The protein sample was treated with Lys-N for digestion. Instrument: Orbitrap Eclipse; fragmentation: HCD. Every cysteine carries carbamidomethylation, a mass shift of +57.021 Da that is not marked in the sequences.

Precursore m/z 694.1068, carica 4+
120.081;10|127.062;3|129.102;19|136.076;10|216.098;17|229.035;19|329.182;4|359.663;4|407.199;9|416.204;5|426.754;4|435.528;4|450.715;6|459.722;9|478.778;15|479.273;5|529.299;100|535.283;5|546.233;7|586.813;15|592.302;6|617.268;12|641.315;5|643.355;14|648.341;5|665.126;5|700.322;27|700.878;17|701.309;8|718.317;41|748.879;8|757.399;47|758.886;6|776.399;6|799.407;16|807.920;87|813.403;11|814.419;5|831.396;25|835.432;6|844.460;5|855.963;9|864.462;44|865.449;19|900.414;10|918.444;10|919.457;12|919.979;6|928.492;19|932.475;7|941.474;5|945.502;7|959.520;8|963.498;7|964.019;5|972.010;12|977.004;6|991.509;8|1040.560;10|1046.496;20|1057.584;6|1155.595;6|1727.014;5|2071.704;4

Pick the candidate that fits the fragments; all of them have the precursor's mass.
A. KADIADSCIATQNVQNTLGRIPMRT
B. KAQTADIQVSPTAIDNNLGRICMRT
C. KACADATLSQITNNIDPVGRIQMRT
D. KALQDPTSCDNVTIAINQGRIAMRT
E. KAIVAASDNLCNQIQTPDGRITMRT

Answer C: KACADATLSQITNNIDPVGRIQMRT.

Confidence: 99%
Fragment ions: 529.30 is y(9)(2+) | 807.92 is y(14)(2+) | 757.40 is y(13)(2+) | 864.46 is y(15)(2+) | 718.32 is b(7) | 831.40 is b(8) | 1046.50 is b(10) | 928.49 is y(16)(2+) | 216.10 is SQ internal | 799.41 is y(14)-17(2+) | 586.81 is y(10)(2+) | 643.36 is y(11)(2+) | 972.01 is y(17)(2+) | 617.27 is b(6) | 813.40 is b(8)-18 | 918.44 is b(9) | 1040.56 is y(9)-17 | 900.41 is b(9)-18 | 407.20 is y(3) | 459.72 is b(9)(2+) | 748.88 is y(13)-17(2+) | 546.23 is b(5) | 963.50 is y(17)-17(2+) | 450.72 is b(9)-18(2+) | 919.98 is y(16)-17(2+) | 1057.58 is y(9) | 1155.60 is y(10)-17 | 416.20 is b(8)(2+) | 648.34 is y(5) | 329.18 is LSQ internal | 359.66 is b(7)(2+)